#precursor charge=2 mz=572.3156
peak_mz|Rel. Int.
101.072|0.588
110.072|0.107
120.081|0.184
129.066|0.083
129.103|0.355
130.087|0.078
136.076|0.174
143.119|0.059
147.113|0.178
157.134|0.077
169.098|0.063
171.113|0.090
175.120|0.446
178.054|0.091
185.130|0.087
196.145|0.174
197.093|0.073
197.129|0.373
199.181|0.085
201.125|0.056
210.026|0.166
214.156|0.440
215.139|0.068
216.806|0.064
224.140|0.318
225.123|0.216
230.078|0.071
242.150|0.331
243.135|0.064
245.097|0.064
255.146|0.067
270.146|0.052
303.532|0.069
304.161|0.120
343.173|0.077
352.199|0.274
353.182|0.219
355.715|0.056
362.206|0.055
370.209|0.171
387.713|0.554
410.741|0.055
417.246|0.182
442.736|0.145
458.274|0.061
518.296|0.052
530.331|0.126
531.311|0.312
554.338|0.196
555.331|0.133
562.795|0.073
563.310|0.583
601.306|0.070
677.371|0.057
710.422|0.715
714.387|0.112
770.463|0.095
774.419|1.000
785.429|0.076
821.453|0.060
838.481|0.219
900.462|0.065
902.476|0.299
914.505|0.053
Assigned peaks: y1 +R (175.120), y2 +E (304.161), y3 +I (417.246), y4 +L (530.331), y5 +M(+15.99) (677.371), y6 +P (774.419), y6^2+ (387.713), y7 +Q (902.476), b2 +QL (242.150), b3 +Q (370.209), y6-CH4SO (710.422), y6-CH4SO^2+ (355.715), y7-CH4SO (838.481), y7-H2O^2+ (442.736), b2-H2O (224.140), b2-NH3 (225.123), b3-H2O (352.199), b3-NH3 (353.182), a1 (101.072), a2 (214.156), parent-H2O^2+ (563.310), int(IE-CO) (215.139), int(IE) (243.135), int(PM(+15.99)) (245.097)
Interpretation: QLQPM(+15.99)LIER (99%)
Mods: oxidation on M5
Monoisotopic mass: 1142.6118 Da
Precursor error: +4.3 ppm
Bond coverage: 7 of 8
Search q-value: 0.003
Source protein: Dipicolinate synthase subunit B (KB449_14360, A0ABT6THU7)
Position in protein: 186-194
Precursor neutral mass: 1142.617 Da

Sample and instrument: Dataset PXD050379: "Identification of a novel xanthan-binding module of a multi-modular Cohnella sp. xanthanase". Species of origin: Cohnella sp. Conditions of this sample: strain: 56 VKM B-36720; genome: JAZDQE000000000; material: culture supernatant (secretome); extract: in-gel tryptic digest. The proteins were cleaved with trypsin. Run on Q Exactive HF, fragmented with HCD.